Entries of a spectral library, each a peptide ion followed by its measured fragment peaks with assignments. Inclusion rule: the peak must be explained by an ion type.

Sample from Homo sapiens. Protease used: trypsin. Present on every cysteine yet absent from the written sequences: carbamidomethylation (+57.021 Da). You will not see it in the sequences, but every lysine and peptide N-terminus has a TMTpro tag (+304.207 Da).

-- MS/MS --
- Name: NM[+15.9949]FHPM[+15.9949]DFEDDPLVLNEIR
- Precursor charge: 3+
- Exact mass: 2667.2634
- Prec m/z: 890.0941
> 110.072:57 <imm(H)>
> 120.081:16 <imm(F)>
> 175.119:23 <y1>
> 245.095:10 <int PM[+15.9949]>
> 288.203:22 <y2>
> 360.123:11 <int PM[+15.9949]D>
> 419.258:16 <b1>
> 502.294:15 <b2-CH4SO>
> 531.288:8 <y4>
> 566.293:12 <b2>
> 644.372:16 <y5>
> 649.363:30 <b3-CH4SO>
> 685.366:19 <a3>
> 713.361:17 <b3>
> 743.441:9 <y6>
> 786.422:33 <b4-CH4SO>
> 822.425:20 <a4>
> 850.420:19 <b4>
> 953.577:100 <y8>
> 1068.604:14 <y9>
> 1145.537:7 <b7-CH4SO>
> 1183.632:11 <y10>
> 1312.674:7 <y11>
> 1459.739:8 <y12>
> 1574.768:7 <y13>
> 1651.700:8 <b11-CH4SO>
> 1754.862:13 <y15-CH4SO>
How sure: confident